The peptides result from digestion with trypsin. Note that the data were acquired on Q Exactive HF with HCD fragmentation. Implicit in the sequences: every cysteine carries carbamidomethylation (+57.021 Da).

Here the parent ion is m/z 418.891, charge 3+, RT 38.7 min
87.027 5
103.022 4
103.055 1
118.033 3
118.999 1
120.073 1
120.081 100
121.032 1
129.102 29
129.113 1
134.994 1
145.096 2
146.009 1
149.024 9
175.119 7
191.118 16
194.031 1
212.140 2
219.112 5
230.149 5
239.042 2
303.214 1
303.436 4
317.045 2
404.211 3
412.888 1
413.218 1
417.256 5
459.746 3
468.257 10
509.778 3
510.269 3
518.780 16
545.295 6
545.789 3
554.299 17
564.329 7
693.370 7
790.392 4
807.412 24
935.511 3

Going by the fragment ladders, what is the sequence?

The precursor m/z of 418.891 at charge 3+ translates to a neutral mass of 1253.651 Da.

y fragments, read from the C-terminus, starting with one water and one proton (19.018):
y1 175.119: +156.101 = R
y2 303.214: +128.095 = K
y3 417.256: +114.042 = N
y4 564.329: +147.073 = F
y5 693.370: +129.041 = E
y6 807.412: +114.042 = N
y7 935.511: +128.099 = K
From the final y ion to the whole peptide (MH+): 319.15 = a gap that may be R + Y (this step gives no order)

Reading, N- to C-terminus: <gap 319.15>KNEFNKR (unresolved stretches are given as masses).

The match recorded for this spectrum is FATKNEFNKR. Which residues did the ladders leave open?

319.15: FAT, 319.153 by calculation
Whole peptide: calculated 1253.652 Da, measured 1253.651.

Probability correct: 0.99
Peak labels:
immonium F: 120.08
immonium R: 129.11
y1: 175.12
a2: 191.12
internal TK-H2O: 212.14
b2: 219.11
internal TK: 230.15
y2: 303.21
y6(2+): 404.21
parent-H2O(3+): 412.89
parent-NH3(3+): 413.22
y3: 417.26
y7-NH3(2+): 459.75
y7(2+): 468.26
y8-H2O(2+): 509.78
y8-NH3(2+): 510.27
y8(2+): 518.78
y9-H2O(2+): 545.30
y9-NH3(2+): 545.79
y9(2+): 554.30
y4: 564.33
y5: 693.37
y6-NH3: 790.39
y6: 807.41
y7: 935.51